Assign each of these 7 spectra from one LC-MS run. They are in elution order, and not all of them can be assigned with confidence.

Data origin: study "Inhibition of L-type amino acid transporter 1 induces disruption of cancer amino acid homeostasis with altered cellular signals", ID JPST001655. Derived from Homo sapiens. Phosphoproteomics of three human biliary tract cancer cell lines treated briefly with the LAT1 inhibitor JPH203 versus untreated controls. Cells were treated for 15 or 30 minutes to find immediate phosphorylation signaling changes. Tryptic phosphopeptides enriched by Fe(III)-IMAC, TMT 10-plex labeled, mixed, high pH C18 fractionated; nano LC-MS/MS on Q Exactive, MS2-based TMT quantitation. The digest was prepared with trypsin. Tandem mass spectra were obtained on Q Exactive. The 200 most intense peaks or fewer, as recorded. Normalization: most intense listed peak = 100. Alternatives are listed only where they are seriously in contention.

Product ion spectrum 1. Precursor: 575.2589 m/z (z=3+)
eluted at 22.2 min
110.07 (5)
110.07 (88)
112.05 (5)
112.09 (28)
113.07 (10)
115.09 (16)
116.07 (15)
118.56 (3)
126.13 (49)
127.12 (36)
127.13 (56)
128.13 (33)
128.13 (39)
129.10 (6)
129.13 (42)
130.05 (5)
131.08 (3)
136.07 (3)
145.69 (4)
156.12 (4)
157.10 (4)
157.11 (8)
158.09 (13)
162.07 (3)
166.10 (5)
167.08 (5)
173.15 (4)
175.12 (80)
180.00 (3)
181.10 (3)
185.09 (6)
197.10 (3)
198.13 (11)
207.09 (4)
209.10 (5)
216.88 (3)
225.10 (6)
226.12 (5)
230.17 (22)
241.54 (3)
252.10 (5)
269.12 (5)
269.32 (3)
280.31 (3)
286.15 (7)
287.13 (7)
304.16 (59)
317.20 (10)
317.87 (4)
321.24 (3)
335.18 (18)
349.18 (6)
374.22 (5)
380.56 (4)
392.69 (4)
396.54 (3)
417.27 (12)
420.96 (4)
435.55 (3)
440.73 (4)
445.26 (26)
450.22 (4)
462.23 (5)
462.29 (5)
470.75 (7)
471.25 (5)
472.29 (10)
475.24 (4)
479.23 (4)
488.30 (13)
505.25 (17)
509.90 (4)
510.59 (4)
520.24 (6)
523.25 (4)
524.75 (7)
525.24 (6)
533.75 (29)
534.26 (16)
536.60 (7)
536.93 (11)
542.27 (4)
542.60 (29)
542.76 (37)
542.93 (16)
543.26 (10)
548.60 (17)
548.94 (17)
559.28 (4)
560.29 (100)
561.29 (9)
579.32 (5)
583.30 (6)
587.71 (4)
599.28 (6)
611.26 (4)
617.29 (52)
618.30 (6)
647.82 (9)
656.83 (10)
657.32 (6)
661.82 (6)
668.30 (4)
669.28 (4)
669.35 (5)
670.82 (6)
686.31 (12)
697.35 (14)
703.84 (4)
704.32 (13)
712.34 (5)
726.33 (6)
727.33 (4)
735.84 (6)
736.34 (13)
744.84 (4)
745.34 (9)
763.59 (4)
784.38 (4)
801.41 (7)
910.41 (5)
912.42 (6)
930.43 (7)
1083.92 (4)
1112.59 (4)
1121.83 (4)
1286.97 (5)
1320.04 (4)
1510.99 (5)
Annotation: y(1) +R at 175.12, y(2) +E at 304.16, y(4) +SE at 520.24, y(5) +P at 617.29, y(6) +S at 704.32, b(1) +[+229.1629]-S at 317.20, b(2) +Q at 445.26, b(3) +N[+0.9840] at 560.29, b(4) +H at 697.35, b(4)++ at 349.18, y(1)-H2O at 157.11, y(1)-NH3 at 158.09, y(2)-H2O at 286.15, y(2)-NH3 at 287.13, y(5)-H2O at 599.28, y(6)-H2O at 686.31, y(9)-H3PO4++ at 533.75, b(3)-H2O at 542.27, b(7)-H3PO4++ at 505.25, b(10)-H3PO4++ at 661.82, b(11)-H3PO4++ at 726.33, a(2) at 417.27, a(4) at 669.35, precursor-H3PO4+++ at 542.60, internal-SP-CO at 157.10, internal-SP-H2O at 167.08, internal-SP at 185.09, imm. H at 110.07, imm. R-NH3 at 112.09, cleaved tag at 230.17, reporter ion at 126.13, reporter ion at 127.12, reporter ion at 127.13, reporter ion at 128.13, reporter ion at 128.13, reporter ion at 129.13, y(9)-H3PO4++ M+1 at 534.26, precursor-H3PO4+++ M+1 at 542.93, precursor-H3PO4+++ M+2 at 543.26, b(3) M+1 at 561.29, y(5) M+1 at 618.30
Proposed sequence: [+229.1629]-SQN[+0.9840]HS[+79.9663]RSPSEER
Assignment confidence: fairly high
Monoisotopic mass: 1722.7525 Da
Mass error: +1.3 ppm
Bond coverage: 9 of 11
Protein's organism: Homo sapiens
Observed mass: 1722.755 Da

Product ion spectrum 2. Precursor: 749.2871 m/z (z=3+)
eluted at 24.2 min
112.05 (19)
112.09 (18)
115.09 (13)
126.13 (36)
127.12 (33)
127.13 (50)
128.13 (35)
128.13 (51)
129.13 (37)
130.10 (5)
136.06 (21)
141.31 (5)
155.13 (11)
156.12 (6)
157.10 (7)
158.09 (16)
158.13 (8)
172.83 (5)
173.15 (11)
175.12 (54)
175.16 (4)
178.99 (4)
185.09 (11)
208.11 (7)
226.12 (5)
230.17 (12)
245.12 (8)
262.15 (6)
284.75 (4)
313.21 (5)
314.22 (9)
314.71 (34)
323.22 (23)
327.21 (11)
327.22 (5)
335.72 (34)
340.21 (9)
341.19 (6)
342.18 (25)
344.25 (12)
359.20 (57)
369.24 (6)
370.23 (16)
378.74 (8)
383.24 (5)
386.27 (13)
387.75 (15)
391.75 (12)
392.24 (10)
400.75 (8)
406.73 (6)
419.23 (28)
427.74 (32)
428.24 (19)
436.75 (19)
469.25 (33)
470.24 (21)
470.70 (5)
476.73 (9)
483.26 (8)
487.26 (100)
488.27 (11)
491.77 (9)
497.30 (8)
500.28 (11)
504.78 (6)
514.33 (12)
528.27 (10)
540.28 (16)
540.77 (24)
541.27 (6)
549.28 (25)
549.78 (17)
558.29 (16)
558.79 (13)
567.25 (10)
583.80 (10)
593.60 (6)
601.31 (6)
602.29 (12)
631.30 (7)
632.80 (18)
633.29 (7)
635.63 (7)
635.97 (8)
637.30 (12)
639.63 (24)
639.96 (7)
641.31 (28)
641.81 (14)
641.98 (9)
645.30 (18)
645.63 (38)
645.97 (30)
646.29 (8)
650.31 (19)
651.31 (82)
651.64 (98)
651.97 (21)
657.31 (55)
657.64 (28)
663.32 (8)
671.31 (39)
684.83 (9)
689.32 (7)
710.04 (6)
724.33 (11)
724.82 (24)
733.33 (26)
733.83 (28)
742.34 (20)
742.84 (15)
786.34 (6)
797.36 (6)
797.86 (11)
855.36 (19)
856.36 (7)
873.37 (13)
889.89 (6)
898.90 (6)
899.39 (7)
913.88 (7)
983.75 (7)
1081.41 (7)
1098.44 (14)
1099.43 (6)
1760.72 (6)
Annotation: y(1) +R at 175.12, y(2) +S at 262.15, y(3) +P at 359.20, y(4) +Q at 487.26, y(5) +D at 602.29, b(1) +[+229.1629]-R at 386.27, b(2) +Q at 514.33, b(3)++ +R at 335.72, b(5)++ +S[+79.9663]D at 476.73, y(1)-NH3 at 158.09, y(2)-NH3 at 245.12, y(3)-H2O at 341.19, y(3)-NH3 at 342.18, y(4)-H2O at 469.25, y(4)-NH3 at 470.24, y(6)-H3PO4 at 671.31, y(7)-H3PO4 at 786.34, b(2)-NH3 at 497.30, b(3)-NH3++ at 327.21, b(4)-H3PO4++ at 370.23, b(5)-H3PO4++ at 427.74, b(6)-H3PO4++ at 491.77, b(7)-H3PO4++ at 549.28, imm. R-NH3 at 112.09, cleaved tag at 230.17, reporter ion at 126.13, reporter ion at 127.12, reporter ion at 127.13, reporter ion at 128.13, reporter ion at 128.13, reporter ion at 129.13, y(4) M+1 at 488.27, b(7)-H3PO4++ M+1 at 549.78
Proposed sequence: [+229.1629]-RQRS[+79.9663]DQDS[+79.9663]DS[+79.9663]DQPSR
Assignment confidence: high
Monoisotopic mass: 2244.8402 Da
Mass error: -0.3 ppm
Bond coverage: 9 of 14
Protein's organism: Homo sapiens
Observed mass: 2244.839 Da

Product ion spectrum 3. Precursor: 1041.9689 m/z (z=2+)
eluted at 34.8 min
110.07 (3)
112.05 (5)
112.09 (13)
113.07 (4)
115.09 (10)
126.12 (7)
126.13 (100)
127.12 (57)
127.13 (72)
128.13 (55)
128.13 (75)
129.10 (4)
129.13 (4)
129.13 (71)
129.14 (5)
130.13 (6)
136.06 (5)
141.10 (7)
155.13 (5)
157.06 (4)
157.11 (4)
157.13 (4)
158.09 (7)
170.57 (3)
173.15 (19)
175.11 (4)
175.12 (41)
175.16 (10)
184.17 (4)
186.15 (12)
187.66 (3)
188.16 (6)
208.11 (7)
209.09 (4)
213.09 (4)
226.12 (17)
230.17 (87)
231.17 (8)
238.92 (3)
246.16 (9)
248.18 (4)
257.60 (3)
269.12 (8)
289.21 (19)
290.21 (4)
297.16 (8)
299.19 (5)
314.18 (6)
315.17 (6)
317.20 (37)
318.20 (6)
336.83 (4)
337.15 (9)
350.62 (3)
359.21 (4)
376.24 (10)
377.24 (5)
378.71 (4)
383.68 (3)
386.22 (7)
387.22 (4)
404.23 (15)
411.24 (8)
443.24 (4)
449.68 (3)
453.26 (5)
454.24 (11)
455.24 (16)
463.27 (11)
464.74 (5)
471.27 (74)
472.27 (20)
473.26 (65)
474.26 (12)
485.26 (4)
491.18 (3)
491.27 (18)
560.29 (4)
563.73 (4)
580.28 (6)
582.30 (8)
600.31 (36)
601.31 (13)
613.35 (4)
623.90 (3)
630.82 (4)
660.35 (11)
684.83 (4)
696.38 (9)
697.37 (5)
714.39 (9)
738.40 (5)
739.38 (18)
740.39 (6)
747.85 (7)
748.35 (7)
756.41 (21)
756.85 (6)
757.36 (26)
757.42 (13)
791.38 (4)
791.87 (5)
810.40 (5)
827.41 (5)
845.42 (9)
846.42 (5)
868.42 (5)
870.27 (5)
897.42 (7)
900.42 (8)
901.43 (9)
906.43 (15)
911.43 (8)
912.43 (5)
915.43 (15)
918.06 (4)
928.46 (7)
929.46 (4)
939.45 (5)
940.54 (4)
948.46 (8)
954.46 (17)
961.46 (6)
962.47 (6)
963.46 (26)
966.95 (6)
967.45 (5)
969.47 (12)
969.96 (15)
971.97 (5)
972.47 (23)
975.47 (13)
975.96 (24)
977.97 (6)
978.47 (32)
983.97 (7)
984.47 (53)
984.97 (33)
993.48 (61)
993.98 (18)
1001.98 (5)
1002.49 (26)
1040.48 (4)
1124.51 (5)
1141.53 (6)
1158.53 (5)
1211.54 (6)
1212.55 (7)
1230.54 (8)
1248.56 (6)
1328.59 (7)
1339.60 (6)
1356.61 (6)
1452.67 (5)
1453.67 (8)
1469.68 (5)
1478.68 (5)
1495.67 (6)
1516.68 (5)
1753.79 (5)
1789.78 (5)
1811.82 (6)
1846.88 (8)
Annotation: y(1) +R at 175.12, y(2) +A at 246.16, y(4) +PQ at 471.27, y(5) +E at 600.31, y(6) +R at 756.41, y(8) +GD at 928.46, y(8)++ at 464.74, y(14)++ at 756.85, b(1) +[+229.1629]-S at 317.20, b(2) +S at 404.23, y(1)-H2O at 157.11, y(1)-NH3 at 158.09, y(4)-H2O at 453.26, y(4)-NH3 at 454.24, y(5)-H2O at 582.30, y(6)-H2O at 738.40, y(6)-NH3 at 739.38, y(8)-NH3 at 911.43, y(14)-NH3 at 1495.67, y(14)-H2O++ at 747.85, b(2)-H2O at 386.22, b(3)-H3PO4 at 473.26, b(7)-H3PO4 at 827.41, a(1) at 289.21, a(2) at 376.24, internal-PAG at 226.12, internal-PQA at 297.16, imm. R-NH3 at 112.09, cleaved tag at 230.17, reporter ion at 126.12, reporter ion at 126.13, reporter ion at 127.12, reporter ion at 127.13, reporter ion at 128.13, reporter ion at 128.13, reporter ion at 129.13, reporter ion at 129.13, reporter ion at 129.14, reporter ion at 130.13, cleaved tag M+1 at 231.17, a(1) M+1 at 290.21, b(1) M+1 at 318.20, a(2) M+1 at 377.24, b(2)-H2O M+1 at 387.22, y(4) M+1 at 472.27, b(3)-H3PO4 M+1 at 474.26, y(5) M+1 at 601.31, y(6)-NH3 M+1 at 740.39, y(14)-H2O++ M+1 at 748.35, y(6) M+1 at 757.42, y(8)-NH3 M+1 at 912.43, y(8) M+1 at 929.46
Proposed sequence: [+229.1629]-SSS[+79.9663]PAGETEGDREPQAR
Assignment confidence: medium
Other possibilities: [+229.1629]-SSSPAGET[+79.9663]EGDREPQAR (very low)
Protein's organism: Homo sapiens
Observed mass: 2081.923 Da

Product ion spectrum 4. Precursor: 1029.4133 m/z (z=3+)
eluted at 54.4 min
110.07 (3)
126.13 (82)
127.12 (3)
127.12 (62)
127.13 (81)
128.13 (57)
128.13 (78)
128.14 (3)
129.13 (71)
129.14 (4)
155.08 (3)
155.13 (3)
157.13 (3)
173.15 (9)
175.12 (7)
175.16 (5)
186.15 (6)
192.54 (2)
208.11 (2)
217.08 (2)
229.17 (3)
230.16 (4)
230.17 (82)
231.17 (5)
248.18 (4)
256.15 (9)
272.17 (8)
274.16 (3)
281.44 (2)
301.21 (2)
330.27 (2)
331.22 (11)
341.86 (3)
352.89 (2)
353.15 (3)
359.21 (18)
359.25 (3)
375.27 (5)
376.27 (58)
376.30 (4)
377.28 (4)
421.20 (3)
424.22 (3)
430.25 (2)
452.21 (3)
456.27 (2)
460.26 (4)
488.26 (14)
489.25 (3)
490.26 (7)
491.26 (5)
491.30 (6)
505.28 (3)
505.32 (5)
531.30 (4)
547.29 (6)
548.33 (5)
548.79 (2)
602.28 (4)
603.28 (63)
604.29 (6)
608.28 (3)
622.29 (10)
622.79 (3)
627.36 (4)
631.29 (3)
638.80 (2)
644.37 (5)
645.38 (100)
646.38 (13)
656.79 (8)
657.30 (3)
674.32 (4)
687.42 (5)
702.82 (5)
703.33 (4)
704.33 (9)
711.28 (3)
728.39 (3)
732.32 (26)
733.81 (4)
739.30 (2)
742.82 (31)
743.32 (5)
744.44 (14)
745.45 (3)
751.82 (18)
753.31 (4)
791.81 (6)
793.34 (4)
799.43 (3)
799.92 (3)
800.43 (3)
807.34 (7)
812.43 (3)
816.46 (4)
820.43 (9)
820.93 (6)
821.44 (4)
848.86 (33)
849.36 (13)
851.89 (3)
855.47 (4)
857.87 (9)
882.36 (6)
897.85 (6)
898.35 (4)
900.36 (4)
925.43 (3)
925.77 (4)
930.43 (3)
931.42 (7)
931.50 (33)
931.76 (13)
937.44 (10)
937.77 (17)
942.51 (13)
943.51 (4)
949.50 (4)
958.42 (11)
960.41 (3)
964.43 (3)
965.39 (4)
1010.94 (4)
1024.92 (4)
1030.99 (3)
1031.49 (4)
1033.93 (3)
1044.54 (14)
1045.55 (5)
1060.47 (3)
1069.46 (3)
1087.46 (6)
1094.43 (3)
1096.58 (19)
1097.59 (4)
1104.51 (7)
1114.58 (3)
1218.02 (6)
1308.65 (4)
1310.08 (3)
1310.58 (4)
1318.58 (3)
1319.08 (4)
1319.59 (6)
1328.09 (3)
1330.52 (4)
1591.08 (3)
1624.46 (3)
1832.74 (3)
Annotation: y(1) +K[+229.1629] at 376.27, y(2) +D at 491.30, y(3) +G at 548.33, y(4) +P at 645.38, y(5) +V at 744.44, b(1) +[+229.1629]-E at 359.21, b(2) +E at 488.26, b(3) +D at 603.28, b(4) +E at 732.32, b(6) +PE at 958.42, b(7) +E at 1087.46, b(8)++ +R at 622.29, b(11)++ +S[+79.9663]GD at 791.81, y(1)-NH3 at 359.25, y(3)-NH3 at 531.30, y(4)-H2O at 627.36, y(6)-H2O at 855.47, y(7)-H3PO4 at 942.51, y(9)-H3PO4 at 1096.58, y(9)-H3PO4++ at 548.79, b(7)-H2O at 1069.46, b(9)-H3PO4++ at 656.79, b(11)-H3PO4++ at 742.82, b(12)-H3PO4++ at 807.34, b(13)-H3PO4++ at 897.85, a(1) at 331.22, a(2) at 460.26, a(4) at 704.33, a(6) at 930.43, internal-PG at 155.08, cleaved tag at 230.17, reporter ion at 126.13, reporter ion at 127.12, reporter ion at 127.12, reporter ion at 127.13, reporter ion at 128.13, reporter ion at 128.13, reporter ion at 128.14, reporter ion at 129.13, reporter ion at 129.14, cleaved tag M+1 at 231.17, y(1) M+1 at 377.28, b(3) M+1 at 604.29, b(8)++ M+1 at 622.79, y(4) M+1 at 646.38, b(9)-H3PO4++ M+1 at 657.30, b(11)-H3PO4++ M+1 at 743.32, y(5) M+1 at 745.45, b(13)-H3PO4++ M+1 at 898.35, y(7)-H3PO4 M+1 at 943.51, y(9)-H3PO4 M+1 at 1097.59
Proposed sequence: [+229.1629]-EEDEPEERS[+79.9663]GDET[+79.9663]PGS[+79.9663]EVPGDK[+229.1629]
Assignment confidence: high
Monoisotopic mass: 3085.2133 Da
Mass error: +1.5 ppm
Bond coverage: 13 of 21
Protein's organism: Homo sapiens
Observed mass: 3085.218 Da

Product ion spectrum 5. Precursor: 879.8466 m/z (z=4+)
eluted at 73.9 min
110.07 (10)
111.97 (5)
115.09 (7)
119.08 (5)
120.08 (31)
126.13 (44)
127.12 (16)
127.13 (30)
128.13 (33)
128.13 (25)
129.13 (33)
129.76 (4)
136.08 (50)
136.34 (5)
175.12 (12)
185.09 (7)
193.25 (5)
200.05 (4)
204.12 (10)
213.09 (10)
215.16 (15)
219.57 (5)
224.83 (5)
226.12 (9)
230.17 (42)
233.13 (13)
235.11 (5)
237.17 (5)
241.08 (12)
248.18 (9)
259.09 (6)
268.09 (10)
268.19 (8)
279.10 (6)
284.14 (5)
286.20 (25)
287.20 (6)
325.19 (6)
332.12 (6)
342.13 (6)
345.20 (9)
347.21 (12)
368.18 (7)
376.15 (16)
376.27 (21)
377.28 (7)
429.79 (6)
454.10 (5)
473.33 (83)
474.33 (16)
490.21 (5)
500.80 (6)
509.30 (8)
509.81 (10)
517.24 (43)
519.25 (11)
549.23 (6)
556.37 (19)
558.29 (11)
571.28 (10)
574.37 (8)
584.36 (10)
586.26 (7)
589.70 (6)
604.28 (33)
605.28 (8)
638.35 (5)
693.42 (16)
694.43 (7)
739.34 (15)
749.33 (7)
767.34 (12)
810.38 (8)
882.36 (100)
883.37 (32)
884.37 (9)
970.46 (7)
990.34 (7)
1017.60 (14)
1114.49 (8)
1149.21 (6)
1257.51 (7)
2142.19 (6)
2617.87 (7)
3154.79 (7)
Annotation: y(1) +K[+229.1629] at 376.27, y(2) +P at 473.33, y(2)++ at 237.17, y(7)++ at 558.29, b(1) +[+229.1629]-D at 345.20, b(3) +GD at 517.24, b(4) +S at 604.28, b(5) +Y at 767.34, b(6) +D at 882.36, b(9) +PYD at 1257.51, y(3)-H3PO4 at 556.37, y(4)-H3PO4 at 693.42, y(4)-H3PO4++ at 347.21, y(7)-H3PO4 at 1017.60, y(7)-H3PO4++ at 509.30, b(4)-H2O at 586.26, b(5)-H2O at 749.33, a(5) at 739.34, internal-DP-CO at 185.09, internal-DP at 213.09, internal-PQ at 226.12, internal-EE-H2O at 241.08, internal-EE at 259.09, internal-YD at 279.10, internal-PQV at 325.19, internal-YDP at 376.15, imm. H at 110.07, imm. F at 120.08, imm. Y at 136.08, cleaved tag at 230.17, reporter ion at 126.13, reporter ion at 127.12, reporter ion at 127.13, reporter ion at 128.13, reporter ion at 128.13, reporter ion at 129.13, y(1) M+1 at 377.28, y(2) M+1 at 474.33, y(7)-H3PO4++ M+1 at 509.81, b(4) M+1 at 605.28, y(4)-H3PO4 M+1 at 694.43, b(6) M+1 at 883.37, b(6) M+2 at 884.37
Proposed sequence: [+229.1629]-DGDSYDPYDFS[+79.9663]DT[+79.9663]EEEM[+15.9949]PQVHT[+79.9663]PK[+229.1629]
Assignment confidence: medium
Other possibilities: [+229.1629]-DGDSYDPY[+79.9663]DFS[+79.9663]DTEEEM[+15.9949]PQVHT[+79.9663]PK[+229.1629] (very low)
Observed mass: 3515.357 Da

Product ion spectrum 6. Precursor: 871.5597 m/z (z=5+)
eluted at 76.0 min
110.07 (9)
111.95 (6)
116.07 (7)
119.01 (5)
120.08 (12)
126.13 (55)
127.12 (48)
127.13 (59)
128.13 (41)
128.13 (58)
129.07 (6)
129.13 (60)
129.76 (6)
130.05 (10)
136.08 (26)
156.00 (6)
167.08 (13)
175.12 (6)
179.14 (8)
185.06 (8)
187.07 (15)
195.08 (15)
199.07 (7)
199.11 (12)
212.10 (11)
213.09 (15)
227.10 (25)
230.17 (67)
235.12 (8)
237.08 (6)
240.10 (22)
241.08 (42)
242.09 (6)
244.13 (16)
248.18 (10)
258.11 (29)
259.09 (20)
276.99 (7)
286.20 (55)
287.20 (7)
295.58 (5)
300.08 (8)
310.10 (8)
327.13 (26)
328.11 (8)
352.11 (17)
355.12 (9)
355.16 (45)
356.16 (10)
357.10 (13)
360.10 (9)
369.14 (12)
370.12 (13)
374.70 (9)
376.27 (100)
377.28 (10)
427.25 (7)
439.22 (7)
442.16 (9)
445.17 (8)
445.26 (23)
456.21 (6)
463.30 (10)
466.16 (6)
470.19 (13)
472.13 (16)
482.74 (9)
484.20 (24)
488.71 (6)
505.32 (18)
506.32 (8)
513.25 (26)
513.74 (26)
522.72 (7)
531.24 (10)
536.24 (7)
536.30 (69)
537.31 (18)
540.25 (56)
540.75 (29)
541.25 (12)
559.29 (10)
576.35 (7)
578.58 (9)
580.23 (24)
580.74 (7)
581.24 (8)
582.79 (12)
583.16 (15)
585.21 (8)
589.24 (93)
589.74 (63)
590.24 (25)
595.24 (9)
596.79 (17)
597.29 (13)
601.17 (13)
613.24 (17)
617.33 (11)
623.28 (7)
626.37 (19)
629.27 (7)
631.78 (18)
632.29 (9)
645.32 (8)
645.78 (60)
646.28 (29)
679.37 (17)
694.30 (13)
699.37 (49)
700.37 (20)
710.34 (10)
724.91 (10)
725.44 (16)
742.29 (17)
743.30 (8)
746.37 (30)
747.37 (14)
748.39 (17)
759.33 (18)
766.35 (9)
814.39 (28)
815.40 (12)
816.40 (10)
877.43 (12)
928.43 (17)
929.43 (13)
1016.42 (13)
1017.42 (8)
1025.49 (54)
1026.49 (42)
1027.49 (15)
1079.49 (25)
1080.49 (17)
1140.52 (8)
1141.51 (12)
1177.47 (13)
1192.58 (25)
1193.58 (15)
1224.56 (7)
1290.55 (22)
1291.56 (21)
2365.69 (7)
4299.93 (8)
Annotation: y(1) +K[+229.1629] at 376.27, y(2) +C[+57.0215] at 536.30, y(3) +Y at 699.37, y(4) +D at 814.39, y(5) +N at 928.43, y(6) +P at 1025.49, y(6)++ at 513.25, y(7) +D at 1140.52, b(3) +[+229.1629]-GSA at 445.26, b(5) +PH at 679.37, b(9) at 1177.47, b(9)++ at 589.24, b(10) +L at 1290.55, b(10)++ at 645.78, b(11)++ +P at 694.30, b(16)++ at 1016.42, y(5)-NH3++ at 456.21, b(3)-H2O at 427.25, b(6)-H3PO4 at 748.39, b(6)-H3PO4++ at 374.70, b(7)-H3PO4 at 877.43, b(7)-H3PO4++ at 439.22, b(8)-H3PO4++ at 482.74, b(8)-H2O++ at 522.72, b(9)-H3PO4 at 1079.49, b(9)-H3PO4++ at 540.25, b(9)-H2O++ at 580.23, b(10)-H3PO4 at 1192.58, b(10)-H3PO4++ at 596.79, b(11)-H3PO4++ at 645.32, internal-PE-CO at 199.11, internal-PN at 212.10, internal-DP at 213.09, internal-PE at 227.10, internal-PH at 235.12, internal-EQ-H2O at 240.10, internal-EE-H2O at 241.08, internal-EQ at 258.11, internal-EE at 259.09, internal-DPN at 327.13, internal-PEQ at 355.16, internal-DDE at 360.10, internal-DPND at 442.16, internal-QEDP at 470.19, internal-PEQE at 484.20, internal-PEQEE at 613.24, internal-PEQEEE at 742.29, imm. H at 110.07, imm. Y at 136.08, cleaved tag at 230.17, reporter ion at 126.13, reporter ion at 127.12, reporter ion at 127.13, reporter ion at 128.13, reporter ion at 128.13, reporter ion at 129.13, internal-EE-H2O M+1 at 242.09, internal-PEQ M+1 at 356.16, y(1) M+1 at 377.28, y(2) M+1 at 537.31, b(9)-H3PO4++ M+1 at 540.75, b(9)-H3PO4++ M+2 at 541.25, b(9)-H2O++ M+1 at 580.74, b(9)-H2O++ M+2 at 581.24, b(9)++ M+1 at 589.74, b(9)++ M+2 at 590.24, b(10)-H3PO4++ M+1 at 597.29, b(10)++ M+1 at 646.28, y(3) M+1 at 700.37, internal-PEQEEE M+1 at 743.30, y(4) M+1 at 815.40, y(4) M+2 at 816.40, y(5) M+1 at 929.43, y(6) M+1 at 1026.49, y(6) M+2 at 1027.49, b(9)-H3PO4 M+1 at 1080.49, b(10)-H3PO4 M+1 at 1193.58, b(10) M+1 at 1291.56
Proposed sequence: [+229.1629]-GSAPHS[+79.9663]ESDLPEQEEEILGS[+79.9663]DDDEQEDPNDYC[+57.0215]K[+229.1629] selected as M+1
Assignment confidence: fairly high
Monoisotopic mass: 4351.7555 Da
Bond coverage: 13 of 32
Protein's organism: Homo sapiens
Observed mass: 4352.762 Da (M+1 peak)

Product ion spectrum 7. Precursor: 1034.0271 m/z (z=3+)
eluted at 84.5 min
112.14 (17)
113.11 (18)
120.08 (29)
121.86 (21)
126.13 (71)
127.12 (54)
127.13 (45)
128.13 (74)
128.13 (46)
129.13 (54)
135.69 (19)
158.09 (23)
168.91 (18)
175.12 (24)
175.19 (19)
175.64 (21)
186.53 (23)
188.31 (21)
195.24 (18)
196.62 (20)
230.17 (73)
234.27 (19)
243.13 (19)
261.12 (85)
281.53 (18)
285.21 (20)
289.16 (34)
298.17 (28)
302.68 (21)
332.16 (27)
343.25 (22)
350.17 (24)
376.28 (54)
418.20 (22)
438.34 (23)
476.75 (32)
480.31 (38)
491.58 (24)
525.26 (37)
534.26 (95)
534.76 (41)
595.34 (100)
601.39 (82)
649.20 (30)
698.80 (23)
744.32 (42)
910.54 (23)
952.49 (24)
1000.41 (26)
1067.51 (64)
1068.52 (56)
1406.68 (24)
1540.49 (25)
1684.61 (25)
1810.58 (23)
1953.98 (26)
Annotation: y(1) +R at 175.12, y(3) +GG at 289.16, y(4) +E at 418.20, b(1) +[+229.1629]-I at 343.25, b(2) +H at 480.31, b(3) +D at 595.34, b(3)++ at 298.17, b(6) +LED at 952.49, b(6)++ at 476.75, b(7) +D at 1067.51, b(7)++ at 534.26, y(1)-NH3 at 158.09, y(8)-H3PO4 at 744.32, b(7)-H2O++ at 525.26, cleaved tag at 230.17, reporter ion at 126.13, reporter ion at 127.12, reporter ion at 127.13, reporter ion at 128.13, reporter ion at 128.13, reporter ion at 129.13, b(7)++ M+1 at 534.76, b(7) M+1 at 1068.52
Proposed sequence: [+229.1629]-IHDLEDDLEM[+15.9949]S[+79.9663]S[+79.9663]DAS[+79.9663]DAS[+79.9663]GEEGGR
Assignment confidence: medium
Observed mass: 3099.059 Da